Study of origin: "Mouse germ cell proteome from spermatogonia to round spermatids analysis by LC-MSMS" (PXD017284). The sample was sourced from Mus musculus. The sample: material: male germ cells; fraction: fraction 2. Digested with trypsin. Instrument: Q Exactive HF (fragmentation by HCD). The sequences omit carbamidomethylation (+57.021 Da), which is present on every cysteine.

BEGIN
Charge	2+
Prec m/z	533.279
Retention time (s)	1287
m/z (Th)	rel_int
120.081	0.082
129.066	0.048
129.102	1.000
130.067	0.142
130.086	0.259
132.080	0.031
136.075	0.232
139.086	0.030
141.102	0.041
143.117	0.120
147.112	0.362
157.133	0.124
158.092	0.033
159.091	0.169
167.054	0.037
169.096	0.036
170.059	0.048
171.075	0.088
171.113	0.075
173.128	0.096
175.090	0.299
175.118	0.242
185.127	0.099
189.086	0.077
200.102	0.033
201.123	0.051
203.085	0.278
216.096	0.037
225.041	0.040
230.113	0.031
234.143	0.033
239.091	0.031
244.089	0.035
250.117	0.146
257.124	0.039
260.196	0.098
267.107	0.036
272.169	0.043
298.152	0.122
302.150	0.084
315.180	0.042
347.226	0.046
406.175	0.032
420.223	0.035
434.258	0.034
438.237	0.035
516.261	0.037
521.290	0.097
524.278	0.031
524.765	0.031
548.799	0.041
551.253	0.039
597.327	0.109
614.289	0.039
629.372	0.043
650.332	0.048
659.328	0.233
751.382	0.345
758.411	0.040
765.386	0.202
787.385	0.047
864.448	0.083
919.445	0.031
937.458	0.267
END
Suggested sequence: KWTESSSLK (almost certain, 99%)
Modified residues: none; Chemical formula: C47H76N12O16; Bonds covered: 8 of 8; Protein's organism: Mus musculus; Observed mass: 1064.543 Da
Labelled peaks:
ion	m/z
y1-H2O	129.102
y1-NH3	130.086
y1	147.112
imm W	159.091
y2	260.196
b2-NH3	298.152
b2	315.180
y3	347.226
y4	434.258
y5	521.290
precursor-H2O²⁺	524.278
precursor-NH3²⁺	524.765
b5-H2O	614.289
y6	650.332
y7	751.382
b8	919.445
y8	937.458